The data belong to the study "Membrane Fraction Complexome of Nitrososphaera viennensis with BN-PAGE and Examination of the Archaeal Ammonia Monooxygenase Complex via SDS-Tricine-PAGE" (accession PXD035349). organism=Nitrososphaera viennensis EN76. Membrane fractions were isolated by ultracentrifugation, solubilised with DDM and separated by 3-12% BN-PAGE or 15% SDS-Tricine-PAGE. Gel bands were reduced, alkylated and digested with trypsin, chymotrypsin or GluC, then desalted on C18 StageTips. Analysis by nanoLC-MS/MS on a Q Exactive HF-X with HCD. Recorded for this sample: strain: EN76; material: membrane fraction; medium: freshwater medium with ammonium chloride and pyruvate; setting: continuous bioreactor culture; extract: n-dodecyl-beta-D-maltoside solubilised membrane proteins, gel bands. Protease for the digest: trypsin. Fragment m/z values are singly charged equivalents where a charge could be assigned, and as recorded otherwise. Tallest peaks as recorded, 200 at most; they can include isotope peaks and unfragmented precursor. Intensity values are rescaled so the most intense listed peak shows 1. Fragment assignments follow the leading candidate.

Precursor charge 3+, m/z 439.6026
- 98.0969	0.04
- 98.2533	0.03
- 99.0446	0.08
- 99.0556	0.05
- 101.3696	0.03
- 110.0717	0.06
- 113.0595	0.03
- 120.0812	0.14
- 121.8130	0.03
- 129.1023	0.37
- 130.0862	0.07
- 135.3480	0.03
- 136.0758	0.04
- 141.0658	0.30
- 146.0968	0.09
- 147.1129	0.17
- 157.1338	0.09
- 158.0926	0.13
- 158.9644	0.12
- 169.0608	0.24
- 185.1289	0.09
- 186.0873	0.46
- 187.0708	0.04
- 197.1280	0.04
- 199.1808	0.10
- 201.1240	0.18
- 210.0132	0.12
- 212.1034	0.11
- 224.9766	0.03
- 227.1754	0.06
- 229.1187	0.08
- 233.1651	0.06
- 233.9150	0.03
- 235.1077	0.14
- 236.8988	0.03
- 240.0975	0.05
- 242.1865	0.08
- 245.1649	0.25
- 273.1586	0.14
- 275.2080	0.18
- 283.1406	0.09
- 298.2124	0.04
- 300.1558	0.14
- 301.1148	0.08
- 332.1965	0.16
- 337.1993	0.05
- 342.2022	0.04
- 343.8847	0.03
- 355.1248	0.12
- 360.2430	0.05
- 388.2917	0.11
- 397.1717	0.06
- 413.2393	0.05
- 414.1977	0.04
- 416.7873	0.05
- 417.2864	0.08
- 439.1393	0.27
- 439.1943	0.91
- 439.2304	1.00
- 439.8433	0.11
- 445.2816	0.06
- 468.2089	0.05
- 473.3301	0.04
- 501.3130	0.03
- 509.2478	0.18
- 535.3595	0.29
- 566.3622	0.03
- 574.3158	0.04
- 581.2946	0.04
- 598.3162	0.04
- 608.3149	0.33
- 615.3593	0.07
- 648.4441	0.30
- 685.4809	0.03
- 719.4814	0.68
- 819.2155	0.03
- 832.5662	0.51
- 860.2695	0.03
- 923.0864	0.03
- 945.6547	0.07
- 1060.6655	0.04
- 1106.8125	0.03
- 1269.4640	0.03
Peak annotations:
y(1) +K 147.1129
y(2) +K 275.2080
y(3) +L 388.2917
y(4) +F 535.3595
y(5) +L 648.4441
y(6) +A 719.4814
y(6)++ 360.2430
y(7) +L 832.5662
y(7)++ 416.7873
y(8) +I 945.6547
y(8)++ 473.3301
y(10)++ +AD 566.3622
b(2) +AN 186.0873
b(6) 598.3162
y(1)-H2O 129.1023
y(1)-NH3 130.0862
b(2)-NH3 169.0608
b(3)-NH3 240.0975
b(4)-NH3 355.1248
b(5)-NH3 468.2089
b(6)-NH3 581.2946
a(2) 158.0926
internal LA-CO 157.1338
internal LA 185.1289
internal AD 187.0708
internal IL-CO 199.1808
internal DI-CO 201.1240
internal IL 227.1754
internal DI 229.1187
internal LK 242.1865
internal ILA 298.2124
internal ADI 300.1558
internal NAD 301.1148
internal ALF 332.1965
internal DIL 342.2022
internal ADIL 413.2393
internal NADI 414.1977
internal LALF 445.2816
immonium F 120.0812
Matches: {"ANADILALFLKK": 0.99}
PTMs: none
Elemental formula: C62H105N15O16
Calculated mass: 1315.7864 Da
Matched intensity: 51%
Bond coverage: 9 of 11
Source protein: ABC uptake transporter, substrate-binding protein (NVIE_024150, A0A060HND3)
Residues: 197-208
Species: Nitrososphaera viennensis
Observed mass: 1315.786 Da
Peptide ends: one end was not made by the enzyme